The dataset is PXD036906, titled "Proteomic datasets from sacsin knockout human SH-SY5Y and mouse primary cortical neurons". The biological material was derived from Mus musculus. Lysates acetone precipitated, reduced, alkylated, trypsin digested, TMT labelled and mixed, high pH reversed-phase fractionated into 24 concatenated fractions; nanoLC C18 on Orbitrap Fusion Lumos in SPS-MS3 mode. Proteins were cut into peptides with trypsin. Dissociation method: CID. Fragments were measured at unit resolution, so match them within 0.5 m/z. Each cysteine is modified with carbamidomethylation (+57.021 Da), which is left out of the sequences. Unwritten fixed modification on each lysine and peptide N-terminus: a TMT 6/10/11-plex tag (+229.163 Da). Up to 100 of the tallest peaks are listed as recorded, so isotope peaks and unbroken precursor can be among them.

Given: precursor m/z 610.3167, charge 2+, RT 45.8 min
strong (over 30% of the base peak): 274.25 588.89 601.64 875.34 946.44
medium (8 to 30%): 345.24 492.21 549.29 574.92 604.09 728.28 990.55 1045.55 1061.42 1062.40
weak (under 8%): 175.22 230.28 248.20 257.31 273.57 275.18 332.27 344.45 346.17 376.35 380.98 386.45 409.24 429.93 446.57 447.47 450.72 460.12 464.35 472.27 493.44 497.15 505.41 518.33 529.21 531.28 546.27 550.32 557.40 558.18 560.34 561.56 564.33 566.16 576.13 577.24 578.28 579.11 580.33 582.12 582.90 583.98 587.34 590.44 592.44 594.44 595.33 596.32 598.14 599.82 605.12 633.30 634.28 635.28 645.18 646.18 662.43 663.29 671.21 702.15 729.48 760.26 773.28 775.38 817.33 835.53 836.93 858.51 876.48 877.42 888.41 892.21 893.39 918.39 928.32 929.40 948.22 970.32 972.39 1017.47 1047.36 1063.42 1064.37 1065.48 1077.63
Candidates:
1) DFGPNGEVR, 99%
Mods: only the fixed ones; Formula: C50[13C]4H83N14[15N]O17; Theoretical neutral mass: 1218.6196 Da; Intensity explained: 52%; Cleavages seen: 7 of 8; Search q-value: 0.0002; Measured neutral mass: 1218.619 Da; Order taken from the database: P4-N5
Matched peaks: 175.22: y(1) | 274.25: y(2) | 460.12: y(4) | 671.21: y(6) | 728.28: y(7) | 875.34: y(8) | 345.24: b(1) | 492.21: b(2) | 549.29: b(3) | 760.26: b(5) | 817.33: b(6) | 946.44: b(7) | 1045.55: b(8) | 929.40: b(7)-NH3 | 464.35: a(2) | 601.64: parent-H2O 2+ | 550.32: b(3) iso1 | 876.48: y(8) iso1